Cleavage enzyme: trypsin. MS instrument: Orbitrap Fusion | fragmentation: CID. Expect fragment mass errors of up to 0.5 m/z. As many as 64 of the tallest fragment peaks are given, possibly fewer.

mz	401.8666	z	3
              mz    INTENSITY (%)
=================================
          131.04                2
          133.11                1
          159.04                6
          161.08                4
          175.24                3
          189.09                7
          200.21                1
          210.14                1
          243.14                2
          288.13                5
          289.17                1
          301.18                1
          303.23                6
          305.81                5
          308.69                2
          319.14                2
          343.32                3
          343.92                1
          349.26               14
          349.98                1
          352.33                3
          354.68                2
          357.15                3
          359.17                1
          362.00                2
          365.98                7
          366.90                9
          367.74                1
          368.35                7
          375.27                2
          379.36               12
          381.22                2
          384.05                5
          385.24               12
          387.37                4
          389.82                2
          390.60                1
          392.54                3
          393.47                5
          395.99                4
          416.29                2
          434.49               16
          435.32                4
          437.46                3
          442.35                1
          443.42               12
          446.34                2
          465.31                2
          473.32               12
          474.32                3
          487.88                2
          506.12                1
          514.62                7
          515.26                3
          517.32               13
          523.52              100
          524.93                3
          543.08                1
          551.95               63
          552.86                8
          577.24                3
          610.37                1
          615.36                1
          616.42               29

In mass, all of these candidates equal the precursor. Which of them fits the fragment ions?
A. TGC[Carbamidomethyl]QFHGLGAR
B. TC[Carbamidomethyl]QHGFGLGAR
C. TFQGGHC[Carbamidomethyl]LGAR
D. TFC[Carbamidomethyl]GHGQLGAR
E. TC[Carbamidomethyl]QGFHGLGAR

The answer is A. Number of matched b and y ions: 14 for A, 8 for B, 8 for C, 6 for D and 11 for E.

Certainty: confident
Fragment matches:
  159.04 b2+
  175.24 y1+
  303.23 y3+
  305.81 y6++
  319.14 b3+
  349.26 y9+++
  379.36 y7++
  416.29 y4+
  443.42 y8++
  473.32 y5+
  474.32 y5+ M+1
  523.52 y9++
  551.95 y10++